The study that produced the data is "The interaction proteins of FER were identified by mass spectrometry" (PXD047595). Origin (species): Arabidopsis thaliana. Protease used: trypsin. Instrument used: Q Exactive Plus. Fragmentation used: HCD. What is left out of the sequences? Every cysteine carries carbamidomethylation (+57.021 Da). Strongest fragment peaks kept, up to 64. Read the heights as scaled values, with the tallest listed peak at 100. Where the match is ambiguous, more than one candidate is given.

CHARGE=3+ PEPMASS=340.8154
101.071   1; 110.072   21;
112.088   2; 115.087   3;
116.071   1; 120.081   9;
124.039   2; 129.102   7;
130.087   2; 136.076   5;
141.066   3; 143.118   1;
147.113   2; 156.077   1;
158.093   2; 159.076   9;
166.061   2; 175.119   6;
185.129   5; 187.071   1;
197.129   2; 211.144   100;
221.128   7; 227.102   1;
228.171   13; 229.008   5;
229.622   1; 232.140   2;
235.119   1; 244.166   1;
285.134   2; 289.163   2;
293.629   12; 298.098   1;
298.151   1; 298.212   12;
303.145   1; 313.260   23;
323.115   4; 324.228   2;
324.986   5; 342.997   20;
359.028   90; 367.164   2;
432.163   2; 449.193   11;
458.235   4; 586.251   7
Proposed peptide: DATFHCNR [almost certain]
Formula: C41H61N15O14S
Intensity explained: 20%
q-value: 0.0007
Neutral mass: 1019.424 Da
Order not fixed by the main ion series: D1-A2
Fragment ions: 175.119 -> y1; 289.163 -> y2; 449.193 -> y3; 586.251 -> y4; 293.629 -> y4(2+); 367.164 -> y5(2+); 187.071 -> b2; 158.093 -> y1-17; 432.163 -> y3-17; 159.076 -> a2; 110.072 -> immonium H; 112.088 -> immonium R-17; 120.081 -> immonium F